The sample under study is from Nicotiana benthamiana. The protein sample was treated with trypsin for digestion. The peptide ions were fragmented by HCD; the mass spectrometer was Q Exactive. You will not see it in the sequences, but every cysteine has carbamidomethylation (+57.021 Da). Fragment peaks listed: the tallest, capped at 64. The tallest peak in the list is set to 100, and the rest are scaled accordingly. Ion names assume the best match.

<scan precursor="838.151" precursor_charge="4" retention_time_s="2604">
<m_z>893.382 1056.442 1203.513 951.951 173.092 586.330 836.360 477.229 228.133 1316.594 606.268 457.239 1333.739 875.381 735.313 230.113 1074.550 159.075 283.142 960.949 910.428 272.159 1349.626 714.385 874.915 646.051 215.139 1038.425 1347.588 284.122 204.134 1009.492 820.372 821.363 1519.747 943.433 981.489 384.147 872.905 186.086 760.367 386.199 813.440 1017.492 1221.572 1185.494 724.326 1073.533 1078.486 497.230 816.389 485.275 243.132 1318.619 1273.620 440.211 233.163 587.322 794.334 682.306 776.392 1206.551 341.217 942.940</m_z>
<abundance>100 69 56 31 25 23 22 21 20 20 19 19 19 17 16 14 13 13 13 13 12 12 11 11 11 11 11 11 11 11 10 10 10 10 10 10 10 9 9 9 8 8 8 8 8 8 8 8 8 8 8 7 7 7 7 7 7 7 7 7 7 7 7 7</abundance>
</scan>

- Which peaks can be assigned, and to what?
  * 204.13 = y2 +GK
* 477.23 = y5 +GSE
* 606.27 = y6 +E
* 735.31 = y7 +E
* 836.36 = y8 +T
* 893.38 = y9 +G
* 1056.44 = y10 +Y
* 1203.51 = y11 +F
* 1316.59 = y12 +L
* 816.39 = y33 4+
* 159.08 = b2 +SA
* 272.16 = b3 +L
* 386.20 = b4 +N
* 457.24 = b5 +A
* 1221.57 = b13
* 1349.63 = b14 +Q
* 1519.75 = b16 +GL
* 760.37 = b16 2+
* 874.92 = b19 2+ +GGD
* 910.43 = b20 2+ +A
* 960.95 = b21 2+ +T
* 1017.49 = b22 2+ +L
* 230.11 = y5-H2O 2+
* 875.38 = y9-H2O
* 1038.43 = y10-H2O
* 1185.49 = y11-H2O
* 1273.62 = y26-H2O 2+
* 440.21 = b5-NH3
* 951.95 = b21-H2O 2+
* 173.09 = int(AT)
* 186.09 = int(NA)
* 215.14 = int(TL)
* 228.13 = int(LN)

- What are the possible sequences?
  1. SALNAVDDGHAGLQGLGGDATLLFYGTEEGSEGK	0.99